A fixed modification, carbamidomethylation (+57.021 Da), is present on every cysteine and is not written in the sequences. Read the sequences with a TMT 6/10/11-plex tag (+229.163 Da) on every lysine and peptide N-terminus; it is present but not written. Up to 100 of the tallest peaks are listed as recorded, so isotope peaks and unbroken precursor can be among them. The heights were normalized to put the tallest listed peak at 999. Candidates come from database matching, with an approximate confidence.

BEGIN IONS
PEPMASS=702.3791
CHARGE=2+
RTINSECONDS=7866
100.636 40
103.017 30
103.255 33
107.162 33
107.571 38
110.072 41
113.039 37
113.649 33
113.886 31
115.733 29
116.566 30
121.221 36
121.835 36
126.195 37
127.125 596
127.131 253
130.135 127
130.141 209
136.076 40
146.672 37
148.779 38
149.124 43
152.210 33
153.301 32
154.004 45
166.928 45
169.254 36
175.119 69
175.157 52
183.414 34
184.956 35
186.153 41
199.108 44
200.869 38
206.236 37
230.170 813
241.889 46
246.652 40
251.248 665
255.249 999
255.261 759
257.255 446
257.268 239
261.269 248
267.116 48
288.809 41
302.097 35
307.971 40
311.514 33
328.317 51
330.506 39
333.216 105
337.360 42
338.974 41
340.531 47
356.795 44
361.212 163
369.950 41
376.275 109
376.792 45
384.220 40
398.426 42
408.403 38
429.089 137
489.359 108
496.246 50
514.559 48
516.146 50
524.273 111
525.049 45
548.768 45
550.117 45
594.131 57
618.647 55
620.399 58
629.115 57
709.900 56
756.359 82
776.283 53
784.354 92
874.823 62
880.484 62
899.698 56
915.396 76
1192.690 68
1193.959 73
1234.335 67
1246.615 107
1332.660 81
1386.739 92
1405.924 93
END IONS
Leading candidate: MYMEMLK, 0.90
Mods: only the fixed ones
Elemental formula: C57[13C]8H108N10[15N]2O15S3
Theoretical neutral mass: 1402.7428 Da
Mass error: +0.6 ppm
Bond coverage: 5 of 6
Source protein: Enoyl-CoA delta isomerase 1, mitochondrial (A0A3Q2DX51)
Organism: Cyprinodon variegatus
Order taken from the database: M3-E4
Peak annotations: 376.28 y1, 489.36 y2, 620.40 y3, 880.48 y5, 361.21 b1, 524.27 b2, 784.35 b4, 915.40 b5, 333.22 a1, 756.36 a4, 136.08 Imm-Y, 230.17 whole tag, 127.13 tag reporter, 127.13 tag reporter, 130.14 tag reporter, 130.14 tag reporter

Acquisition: Species of origin: Cyprinodon variegatus. The study asks how the synthetic estrogen ethinyl estradiol changes the liver proteome of adult male sheepshead minnow. Fish were exposed to 100 ng/L ethinyl estradiol or a DMSO solvent control for 7 days. Five pools per treatment, each of three fish, were labelled in one TMT10-plex set and split into 8 fractions. Sample details: run type: fraction series; material: liver; sex: male; TMT mix: 5 ethinyl estradiol 100 ng/L pools and 5 solvent control (DMSO) pools; time: 7 days exposure. Cleavage enzyme: trypsin. The data come from LTQ Orbitrap Elite.